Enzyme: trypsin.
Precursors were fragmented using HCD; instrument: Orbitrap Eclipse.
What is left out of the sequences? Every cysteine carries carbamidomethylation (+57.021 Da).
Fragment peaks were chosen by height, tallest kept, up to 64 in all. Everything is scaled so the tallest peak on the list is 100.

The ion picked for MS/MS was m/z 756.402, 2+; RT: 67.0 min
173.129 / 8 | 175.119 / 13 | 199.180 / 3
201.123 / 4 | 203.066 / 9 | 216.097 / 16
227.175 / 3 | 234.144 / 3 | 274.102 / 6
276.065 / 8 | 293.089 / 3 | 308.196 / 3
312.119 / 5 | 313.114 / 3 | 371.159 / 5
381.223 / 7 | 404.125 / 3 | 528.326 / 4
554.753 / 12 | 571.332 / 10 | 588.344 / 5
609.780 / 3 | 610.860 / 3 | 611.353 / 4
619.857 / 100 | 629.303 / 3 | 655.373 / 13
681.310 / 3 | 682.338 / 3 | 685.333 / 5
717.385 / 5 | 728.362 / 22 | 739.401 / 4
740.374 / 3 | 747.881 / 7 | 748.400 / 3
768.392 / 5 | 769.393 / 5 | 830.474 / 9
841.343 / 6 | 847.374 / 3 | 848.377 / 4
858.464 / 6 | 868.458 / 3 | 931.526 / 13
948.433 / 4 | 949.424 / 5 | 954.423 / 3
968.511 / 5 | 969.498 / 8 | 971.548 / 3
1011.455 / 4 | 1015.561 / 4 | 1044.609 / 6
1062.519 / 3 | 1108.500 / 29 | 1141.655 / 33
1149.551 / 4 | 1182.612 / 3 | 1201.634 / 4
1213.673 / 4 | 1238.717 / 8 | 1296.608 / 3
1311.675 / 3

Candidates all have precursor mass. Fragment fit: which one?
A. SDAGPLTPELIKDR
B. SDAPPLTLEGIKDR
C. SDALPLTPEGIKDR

Answer: B
Per candidate, the matched b and y ions number 7 for A, 15 for B and 8 for C.

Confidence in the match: 0.99
What each peak is: [(175.119, "y1"), (203.066, "b2"), (274.102, "b3"), (308.196, "int. PPL"), (371.159, "b4"), (571.332, "y10²⁺"), (588.344, "y5"), (610.860, "y11-H2O²⁺"), (611.353, "y11-NH3²⁺"), (619.857, "y11²⁺"), (655.373, "y12²⁺"), (682.338, "b7"), (717.385, "y6"), (747.881, "p-NH3²⁺"), (830.474, "y7"), (931.526, "y8"), (1044.609, "y9"), (1141.655, "y10"), (1238.717, "y11")]